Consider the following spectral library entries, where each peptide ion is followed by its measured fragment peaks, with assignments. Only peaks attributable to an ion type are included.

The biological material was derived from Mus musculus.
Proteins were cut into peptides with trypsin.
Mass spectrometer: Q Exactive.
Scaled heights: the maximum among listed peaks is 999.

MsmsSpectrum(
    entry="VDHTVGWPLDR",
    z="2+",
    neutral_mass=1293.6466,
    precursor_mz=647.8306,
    mz=[175.119, 201.124, 229.118, 239.113, 253.093, 352.162, 435.200, 453.210, 500.282, 531.778, 743.382, 842.451, 943.499],
    intensity=[559, 382, 100, 68, 257, 298, 149, 99, 301, 432, 999, 701, 702],
    annotation=["y1+", "int. TV", "int. LD", "int. HT", "int. DH", "b3+", "b4-H2O+", "b4+", "y4+", "y9-H2O++", "y6+", "y7+", "y8+"]
)
Reliability: 0.99